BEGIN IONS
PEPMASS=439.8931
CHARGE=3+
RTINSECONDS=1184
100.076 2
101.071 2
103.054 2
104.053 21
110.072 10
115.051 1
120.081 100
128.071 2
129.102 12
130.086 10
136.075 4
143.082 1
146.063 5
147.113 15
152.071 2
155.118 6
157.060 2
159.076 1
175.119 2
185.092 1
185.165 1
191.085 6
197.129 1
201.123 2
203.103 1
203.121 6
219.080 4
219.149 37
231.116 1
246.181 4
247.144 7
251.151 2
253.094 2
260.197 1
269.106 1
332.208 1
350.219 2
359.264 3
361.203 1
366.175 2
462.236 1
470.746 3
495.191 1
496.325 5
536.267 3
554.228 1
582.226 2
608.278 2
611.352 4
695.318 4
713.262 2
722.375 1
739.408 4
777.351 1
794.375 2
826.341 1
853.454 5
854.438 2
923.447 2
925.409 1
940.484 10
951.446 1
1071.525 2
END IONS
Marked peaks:
- 120.081: immonium F
- 219.149: a2+
- 104.053: immonium M
- 147.113: y1+
- 129.102: y1-H2O+
- 940.484: y8+
- 110.072: immonium H
- 130.086: y1-NH3+
- 247.144: b2+
- 191.085: int MS-CO
- 203.121: int VM-CO
- 853.454: y7+
- 496.325: y4+
- 246.181: y2+
- 611.352: y5+
- 219.080: int MS
- 739.408: y6+
- 470.746: y8++
- 536.267: y9++
- 359.264: y3+
- 366.175: int DHL
- 101.071: immonium Q
- 251.151: int HL
- 350.219: int HLV
- 1071.525: y9+
- 253.094: int DH
- 231.116: int VM
- 722.375: y6-NH3+
- 361.203: y6-H2O++
- 495.191: int NQDH
- 462.236: y8-NH3++
ID: FVMSNQDHLVK (very high)
Calculated monoisotopic mass: 1316.6547 Da
Mass error: +2.1 ppm
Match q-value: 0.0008
Species: Pseudoramibacter alactolyticus
Observed mass: 1316.657 Da

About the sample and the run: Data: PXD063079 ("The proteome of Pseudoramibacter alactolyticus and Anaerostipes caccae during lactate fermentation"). The study covers Anaerostipes caccae and Pseudoramibacter alactolyticus. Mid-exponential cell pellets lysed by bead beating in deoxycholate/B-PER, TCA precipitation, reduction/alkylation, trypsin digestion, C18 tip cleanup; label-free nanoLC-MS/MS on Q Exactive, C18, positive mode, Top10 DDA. Conditions of this sample: material: cells; time: mid-exponential phase. The enzyme used for digestion was trypsin. MS2 spectra: HCD, acquired on Q Exactive.